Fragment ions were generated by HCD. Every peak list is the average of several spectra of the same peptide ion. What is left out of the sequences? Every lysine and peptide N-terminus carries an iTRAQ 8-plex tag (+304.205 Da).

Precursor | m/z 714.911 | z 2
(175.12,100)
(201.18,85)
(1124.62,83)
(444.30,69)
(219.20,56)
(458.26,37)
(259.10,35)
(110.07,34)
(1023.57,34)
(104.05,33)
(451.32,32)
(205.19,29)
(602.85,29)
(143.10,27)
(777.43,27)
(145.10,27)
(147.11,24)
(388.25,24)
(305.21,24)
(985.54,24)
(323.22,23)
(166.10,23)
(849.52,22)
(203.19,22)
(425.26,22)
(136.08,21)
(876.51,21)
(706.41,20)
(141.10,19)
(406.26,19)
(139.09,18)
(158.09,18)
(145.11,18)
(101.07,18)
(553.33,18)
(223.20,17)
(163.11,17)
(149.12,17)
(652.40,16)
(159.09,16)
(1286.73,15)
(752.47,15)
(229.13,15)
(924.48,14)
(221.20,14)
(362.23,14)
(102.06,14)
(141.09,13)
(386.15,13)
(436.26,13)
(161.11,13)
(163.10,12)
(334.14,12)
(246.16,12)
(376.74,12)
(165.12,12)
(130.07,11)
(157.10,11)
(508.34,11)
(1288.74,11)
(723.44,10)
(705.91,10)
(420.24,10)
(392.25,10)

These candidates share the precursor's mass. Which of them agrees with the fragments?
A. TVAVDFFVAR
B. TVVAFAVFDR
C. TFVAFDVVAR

C
Matching the b and y ions to the spectrum gives 5 for A, 4 for B and 12 for C.

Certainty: 0.99
Fragment ions:
175.12  y1
246.16  y2
444.30  y4
706.41  y6
777.43  y7
876.51  y8
1023.57  y9
406.26  b1
553.33  b2
652.40  b3
723.44  b4
985.54  b6
158.09  y1-NH3
229.13  y2-NH3
705.91  p-H2O^2+
334.14  int. AFD
305.21  intact tag